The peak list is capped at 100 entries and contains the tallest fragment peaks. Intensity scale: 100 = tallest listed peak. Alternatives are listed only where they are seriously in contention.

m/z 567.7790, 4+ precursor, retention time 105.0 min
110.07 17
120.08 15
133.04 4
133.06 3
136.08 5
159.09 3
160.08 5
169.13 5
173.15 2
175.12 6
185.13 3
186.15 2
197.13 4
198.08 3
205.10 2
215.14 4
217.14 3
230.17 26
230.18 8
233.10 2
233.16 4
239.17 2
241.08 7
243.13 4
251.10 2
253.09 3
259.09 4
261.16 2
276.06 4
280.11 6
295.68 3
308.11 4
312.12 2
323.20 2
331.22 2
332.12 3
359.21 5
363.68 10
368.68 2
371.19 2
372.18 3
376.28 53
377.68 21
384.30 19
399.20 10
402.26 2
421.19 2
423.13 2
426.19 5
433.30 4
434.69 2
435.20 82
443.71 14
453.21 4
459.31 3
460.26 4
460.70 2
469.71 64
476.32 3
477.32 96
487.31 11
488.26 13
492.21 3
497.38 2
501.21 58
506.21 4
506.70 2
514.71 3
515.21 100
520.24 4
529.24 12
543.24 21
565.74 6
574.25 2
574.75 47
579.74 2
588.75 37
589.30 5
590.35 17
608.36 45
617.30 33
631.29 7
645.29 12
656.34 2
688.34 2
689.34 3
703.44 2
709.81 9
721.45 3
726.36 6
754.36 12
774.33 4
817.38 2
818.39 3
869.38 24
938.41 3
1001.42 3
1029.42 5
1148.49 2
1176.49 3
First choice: (tmt)-EEEHDC(cam)FLEEIMTK(tmt)
Probability correct: 0.99
Molecular formula: C92[13C]8H156N20[15N]2O33S2
Precursor mass error: +0.6 ppm
Share of listed intensity explained: 65%
Bonds covered: 13 of 13
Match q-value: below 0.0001
From protein: Inosine-5'-monophosphate dehydrogenase 2 (IMPDH2, P12268)
Residues: 168-181
Neutral mass: 2267.087 Da
Residues the ladder does not order: none
Peak identities: imm(H) at 110.07, imm(F) at 120.08, imm(C(cam)) at 133.04, internal MT-CO at 205.10, internal LE-CO at 215.14, whole tag at 230.17, internal MT at 233.10, internal FL-CO at 233.16, y(2)^2 at 239.17, internal EE-H2O at 241.08, internal LE at 243.13, internal HD at 253.09, internal EE at 259.09, internal FL at 261.16, internal DC(cam) at 276.06, internal C(cam)F-CO at 280.11, y(3)-H2O^2 at 295.68, internal C(cam)F at 308.11, a(1) at 331.22, b(1) at 359.21, b(4)-H2O^2 at 368.68, internal LEE at 372.18, y(1) at 376.28, b(4)^2 at 377.68, internal C(cam)FL at 421.19, internal DC(cam)F at 423.13, b(5)-H2O^2 at 426.19, b(5)^2 at 435.20, y(2)-H2O at 459.31, a(2) at 460.26, y(2) at 477.32, b(2) at 488.26, b(6)-H2O^2 at 506.21, b(6)^2 at 515.21, b(7)-H2O^2 at 579.74, b(7)^2 at 588.75, a(3) at 589.30, y(3)-H2O at 590.35, y(3) at 608.36, b(3) at 617.30, b(8)^2 at 645.29, y(4)-H2O at 703.44, b(9)^2 at 709.81, y(4) at 721.45, a(4) at 726.36, b(4) at 754.36, b(10)^2 at 774.33, b(5) at 869.38, a(6) at 1001.42, b(6) at 1029.42, a(7) at 1148.49, b(7) at 1176.49

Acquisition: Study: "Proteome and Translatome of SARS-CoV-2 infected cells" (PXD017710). In terms of species, the sample is from Homo sapiens. Digest: trypsin. Acquisition details: instrument Q Exactive HF, fragmentation HCD.